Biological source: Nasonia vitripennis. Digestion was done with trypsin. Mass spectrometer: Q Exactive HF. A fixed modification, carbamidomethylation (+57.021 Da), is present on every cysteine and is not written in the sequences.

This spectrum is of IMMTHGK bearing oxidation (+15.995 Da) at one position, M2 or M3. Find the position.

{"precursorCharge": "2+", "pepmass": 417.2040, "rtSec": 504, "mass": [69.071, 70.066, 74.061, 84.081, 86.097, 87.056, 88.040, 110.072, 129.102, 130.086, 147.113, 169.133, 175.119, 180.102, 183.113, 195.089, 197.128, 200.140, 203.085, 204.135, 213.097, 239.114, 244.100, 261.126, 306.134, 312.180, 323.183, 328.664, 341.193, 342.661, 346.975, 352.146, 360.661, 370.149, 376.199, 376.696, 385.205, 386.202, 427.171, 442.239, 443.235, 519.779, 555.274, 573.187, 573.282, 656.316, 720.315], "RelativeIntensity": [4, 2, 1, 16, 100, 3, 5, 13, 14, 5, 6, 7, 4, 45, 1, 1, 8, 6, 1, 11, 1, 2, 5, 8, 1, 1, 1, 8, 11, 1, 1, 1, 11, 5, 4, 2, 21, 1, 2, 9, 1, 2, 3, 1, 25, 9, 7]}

The site that agrees with b2 at 261.126 and y5 at 573.282 is M2 and not M3. Site assignment: M2 (IM[Oxidation]MTHGK).

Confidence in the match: 99%
Peak annotations:
  74.061 immonium T
  84.081 immonium K-NH3
  86.097 immonium L/I
  110.072 immonium H
  129.102 y1-H2O
  130.086 y1-NH3
  147.113 y1
  195.089 internal HG
  197.128 b2-CH4SO
  204.135 y2
  239.114 internal TH
  261.126 b2
  323.183 y3-H2O
  328.664 y6-CH4SO^2+
  341.193 y3
  352.146 y6-NH3^2+
  360.661 y6^2+
  385.205 prec-CH4SO^2+
  442.239 y4
  555.274 y5-H2O
  573.282 y5
  656.316 y6-CH4SO
  720.315 y6